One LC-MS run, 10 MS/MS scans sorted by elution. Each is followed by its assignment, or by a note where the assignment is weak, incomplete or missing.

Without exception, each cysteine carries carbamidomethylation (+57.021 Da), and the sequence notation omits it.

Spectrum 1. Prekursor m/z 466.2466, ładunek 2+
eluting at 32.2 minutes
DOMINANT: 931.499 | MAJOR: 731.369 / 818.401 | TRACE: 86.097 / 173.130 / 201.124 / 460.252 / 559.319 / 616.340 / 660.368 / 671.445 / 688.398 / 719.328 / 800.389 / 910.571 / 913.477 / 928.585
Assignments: 460.252 [y4], 559.319 [y5 +V], 616.340 [y6 +G], 731.369 [y7 +D], 201.124 [b2 +TV], 173.130 [a2]
Match: TVDGVEGVR
Probability correct: 90%
Alternative assignments: n/a
Formula: C38H66N12O15
Explained intensity: 25%
Backbone bonds with an ion: 4 of 8
Residues whose order the peaks leave open: T1-V2, E6-R9

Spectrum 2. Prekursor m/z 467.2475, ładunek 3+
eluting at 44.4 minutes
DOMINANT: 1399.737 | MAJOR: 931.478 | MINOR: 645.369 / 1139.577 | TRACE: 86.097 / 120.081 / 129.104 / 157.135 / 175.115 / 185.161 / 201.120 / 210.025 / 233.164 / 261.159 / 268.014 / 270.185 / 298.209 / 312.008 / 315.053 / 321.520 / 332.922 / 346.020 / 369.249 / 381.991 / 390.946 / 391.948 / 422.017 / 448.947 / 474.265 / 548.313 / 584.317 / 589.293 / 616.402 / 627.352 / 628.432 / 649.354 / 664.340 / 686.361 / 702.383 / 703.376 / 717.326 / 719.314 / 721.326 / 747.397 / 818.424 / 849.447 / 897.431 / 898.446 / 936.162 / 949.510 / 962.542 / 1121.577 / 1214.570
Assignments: 548.313 [y5], 645.369 [y6 +P], 1139.577 [y10], 261.159 [b2 +FL], 627.352 [y6-H2O], 1121.577 [y10-H2O], 233.164 [a2], 1399.737 [precursor], 86.097 [immonium L/I], 120.081 [immonium F]
Match: FLELDHPTSGKR
Probability correct: 55%
Alternative assignments: something else (45%)

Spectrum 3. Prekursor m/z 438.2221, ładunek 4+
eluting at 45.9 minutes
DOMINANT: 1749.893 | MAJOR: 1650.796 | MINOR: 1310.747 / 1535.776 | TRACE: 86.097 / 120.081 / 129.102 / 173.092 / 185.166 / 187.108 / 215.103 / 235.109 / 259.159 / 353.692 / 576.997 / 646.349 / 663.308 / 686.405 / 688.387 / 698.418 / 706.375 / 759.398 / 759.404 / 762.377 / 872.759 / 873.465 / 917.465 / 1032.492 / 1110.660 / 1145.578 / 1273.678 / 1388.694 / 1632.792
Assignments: no ion series assigned
Match: no reliable match

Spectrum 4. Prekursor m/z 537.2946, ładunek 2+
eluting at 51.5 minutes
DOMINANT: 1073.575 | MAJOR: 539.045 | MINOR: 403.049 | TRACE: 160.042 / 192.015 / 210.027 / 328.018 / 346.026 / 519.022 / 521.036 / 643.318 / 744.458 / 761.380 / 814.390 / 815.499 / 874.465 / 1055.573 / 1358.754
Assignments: no ion series assigned
Match: not identified

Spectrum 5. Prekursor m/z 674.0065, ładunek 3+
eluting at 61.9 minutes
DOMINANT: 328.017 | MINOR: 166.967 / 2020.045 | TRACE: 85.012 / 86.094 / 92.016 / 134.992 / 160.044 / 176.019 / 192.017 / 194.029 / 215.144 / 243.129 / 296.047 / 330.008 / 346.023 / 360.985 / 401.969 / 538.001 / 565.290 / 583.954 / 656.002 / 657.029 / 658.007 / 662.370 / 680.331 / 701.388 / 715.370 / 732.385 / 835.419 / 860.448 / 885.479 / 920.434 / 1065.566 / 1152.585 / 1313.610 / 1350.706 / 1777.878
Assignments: no ion series assigned
Match: not identified

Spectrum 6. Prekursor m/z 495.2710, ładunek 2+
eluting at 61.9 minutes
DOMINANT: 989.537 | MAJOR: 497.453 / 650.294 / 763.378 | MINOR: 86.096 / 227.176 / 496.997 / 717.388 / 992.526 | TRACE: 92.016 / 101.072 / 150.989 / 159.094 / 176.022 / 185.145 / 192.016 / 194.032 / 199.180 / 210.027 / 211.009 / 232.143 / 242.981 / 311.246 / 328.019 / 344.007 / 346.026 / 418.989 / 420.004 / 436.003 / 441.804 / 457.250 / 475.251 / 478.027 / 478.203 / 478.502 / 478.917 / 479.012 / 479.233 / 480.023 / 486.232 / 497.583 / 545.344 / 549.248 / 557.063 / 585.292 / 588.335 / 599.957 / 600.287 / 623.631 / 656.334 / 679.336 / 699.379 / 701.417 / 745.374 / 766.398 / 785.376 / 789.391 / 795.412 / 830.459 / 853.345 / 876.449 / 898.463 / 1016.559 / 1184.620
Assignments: 232.143 [y2 +GR], 478.203 [y4 +MD], 549.248 [y5 +A], 650.294 [y6 +T], 763.378 [y7 +I], 876.449 [y8 +L], 227.176 [b2 +LL], 745.374 [y7-H2O], 199.180 [a2], 86.096 [immonium L/I]
Match: LLITAMDGR
Probability correct: 75%
Alternative assignments: LLLTDMQR (5%); something else (20%)
The evidence is split between these peptides.

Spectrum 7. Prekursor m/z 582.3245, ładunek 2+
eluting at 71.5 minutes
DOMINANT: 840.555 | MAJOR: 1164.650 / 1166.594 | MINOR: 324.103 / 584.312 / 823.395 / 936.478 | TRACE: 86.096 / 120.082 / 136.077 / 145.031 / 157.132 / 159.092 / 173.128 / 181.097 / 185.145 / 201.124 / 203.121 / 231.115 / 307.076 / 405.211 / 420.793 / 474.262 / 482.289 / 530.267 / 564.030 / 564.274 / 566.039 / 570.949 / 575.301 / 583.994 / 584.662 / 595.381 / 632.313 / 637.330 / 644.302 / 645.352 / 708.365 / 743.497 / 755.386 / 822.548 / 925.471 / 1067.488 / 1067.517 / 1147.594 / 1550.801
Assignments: no ion series assigned
Match: unknown

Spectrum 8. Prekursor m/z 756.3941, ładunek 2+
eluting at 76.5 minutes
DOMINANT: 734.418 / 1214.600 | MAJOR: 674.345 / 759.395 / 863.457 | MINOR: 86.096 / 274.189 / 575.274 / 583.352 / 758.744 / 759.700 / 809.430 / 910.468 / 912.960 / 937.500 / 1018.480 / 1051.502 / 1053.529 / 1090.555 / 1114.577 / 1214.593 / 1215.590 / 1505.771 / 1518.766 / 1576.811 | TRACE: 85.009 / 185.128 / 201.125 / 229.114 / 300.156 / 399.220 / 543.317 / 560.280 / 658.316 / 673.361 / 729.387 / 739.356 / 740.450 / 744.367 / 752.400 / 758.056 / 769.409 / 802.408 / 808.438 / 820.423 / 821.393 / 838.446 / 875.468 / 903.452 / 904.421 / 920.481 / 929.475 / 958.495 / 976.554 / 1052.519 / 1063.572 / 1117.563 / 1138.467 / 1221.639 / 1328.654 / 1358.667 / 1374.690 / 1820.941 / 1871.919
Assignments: 808.438 [y8], 1051.502 [y10 +DQ], 1214.593 [y11 +Y], 185.128 [b2 +AL], 744.367 [b7-NH3], 86.096 [immonium L/I]
Match: ALLYDQGFTISGAR
Probability correct: 55%
Alternative assignments: something else (45%)

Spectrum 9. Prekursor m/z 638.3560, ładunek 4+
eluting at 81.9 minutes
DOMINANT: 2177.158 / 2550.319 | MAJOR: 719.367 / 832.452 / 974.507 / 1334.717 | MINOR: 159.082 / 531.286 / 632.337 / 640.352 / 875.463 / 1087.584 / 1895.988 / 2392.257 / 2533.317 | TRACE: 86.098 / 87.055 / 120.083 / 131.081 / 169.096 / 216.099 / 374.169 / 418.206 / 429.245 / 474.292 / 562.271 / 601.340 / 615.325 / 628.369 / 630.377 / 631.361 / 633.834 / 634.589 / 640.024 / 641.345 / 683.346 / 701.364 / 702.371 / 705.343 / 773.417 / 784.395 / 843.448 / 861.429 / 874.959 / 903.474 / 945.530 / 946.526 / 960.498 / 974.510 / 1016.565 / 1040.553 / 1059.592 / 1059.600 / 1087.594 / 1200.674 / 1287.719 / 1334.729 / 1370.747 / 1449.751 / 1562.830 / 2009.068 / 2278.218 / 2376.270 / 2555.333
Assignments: no ion series assigned
Match: no peptide assigned

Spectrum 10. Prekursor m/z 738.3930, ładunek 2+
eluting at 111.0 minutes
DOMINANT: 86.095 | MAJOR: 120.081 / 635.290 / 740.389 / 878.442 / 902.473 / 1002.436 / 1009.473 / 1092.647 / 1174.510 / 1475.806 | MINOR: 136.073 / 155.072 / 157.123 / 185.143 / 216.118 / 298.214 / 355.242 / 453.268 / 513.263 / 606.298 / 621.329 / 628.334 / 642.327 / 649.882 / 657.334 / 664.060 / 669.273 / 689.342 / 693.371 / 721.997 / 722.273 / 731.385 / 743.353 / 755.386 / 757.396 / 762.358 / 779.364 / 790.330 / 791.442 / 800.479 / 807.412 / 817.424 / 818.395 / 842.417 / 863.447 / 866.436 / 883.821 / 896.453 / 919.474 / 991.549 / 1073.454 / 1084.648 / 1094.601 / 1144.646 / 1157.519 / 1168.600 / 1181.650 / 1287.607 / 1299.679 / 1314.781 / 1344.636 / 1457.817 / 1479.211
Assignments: no ion series assigned
Match: unidentified

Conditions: Organism(s): Pseudomonas fluorescens. Conditions of this sample: material: cells; medium: BHI broth; time: 24 h growth; extract: whole-cell lysate, tryptic digest. Proteins were subjected to digestion with trypsin. Tandem mass spectra were obtained on TripleTOF 6600.